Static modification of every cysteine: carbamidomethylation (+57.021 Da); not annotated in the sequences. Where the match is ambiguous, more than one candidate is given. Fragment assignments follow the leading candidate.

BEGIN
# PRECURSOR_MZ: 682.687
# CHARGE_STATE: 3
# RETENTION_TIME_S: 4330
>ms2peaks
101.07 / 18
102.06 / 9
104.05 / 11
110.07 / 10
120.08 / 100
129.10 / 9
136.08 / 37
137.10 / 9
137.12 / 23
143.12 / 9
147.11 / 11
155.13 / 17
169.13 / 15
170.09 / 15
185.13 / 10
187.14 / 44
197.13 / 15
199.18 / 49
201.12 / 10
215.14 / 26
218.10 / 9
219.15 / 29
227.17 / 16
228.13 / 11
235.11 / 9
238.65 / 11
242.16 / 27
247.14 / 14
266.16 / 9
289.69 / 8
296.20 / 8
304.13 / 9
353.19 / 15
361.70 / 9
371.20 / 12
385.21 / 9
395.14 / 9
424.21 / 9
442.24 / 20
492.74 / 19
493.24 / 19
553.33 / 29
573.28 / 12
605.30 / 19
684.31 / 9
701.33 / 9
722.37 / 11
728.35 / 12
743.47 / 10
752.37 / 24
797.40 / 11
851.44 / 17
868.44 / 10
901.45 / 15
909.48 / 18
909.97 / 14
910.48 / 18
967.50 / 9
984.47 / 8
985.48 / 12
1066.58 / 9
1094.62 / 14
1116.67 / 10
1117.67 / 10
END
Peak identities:
155.13 → y1 +K[Label:13C(6)15N(2)]
242.16 → y2 +S
371.20 → y3 +E
573.28 → y5 +AM
701.33 → y6 +Q
901.45 → y8 +SL
215.14 → b2 +TL
137.12 → y1-H2O
353.19 → y3-H2O
684.31 → y6-NH3
797.40 → y7-NH3
197.13 → b2-H2O
187.14 → a2
296.20 → internal PVV
395.14 → internal AYC
101.07 → Q immonium
102.06 → E immonium
104.05 → M immonium
136.08 → Y immonium
Call: TLAYCIPVVQSLQAMESK[Label:13C(6)15N(2)]
Match confidence: probable, 90%
Elemental formula: C83[13C]6H148N20[15N]2O28S2
Theoretical neutral mass: 2045.0417 Da
Bond coverage: 7 of 17
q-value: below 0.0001
Source protein: ATP-dependent DNA helicase DDX31 (DDX31, Q9H8H2)
Observed mass: 2045.039 Da

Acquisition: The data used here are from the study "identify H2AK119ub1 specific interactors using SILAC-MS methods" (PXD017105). The sample comes from Homo sapiens. Sample details: strain: HEK293T; material: nuclear extract pull-down; extract: mononucleosome pull-down, in-gel digest; bait: H2AK119ub1 mononucleosome and unmodified H2A mononucleosome mixed. Enzyme: trypsin. Spectra were recorded on Q Exactive using HCD fragmentation.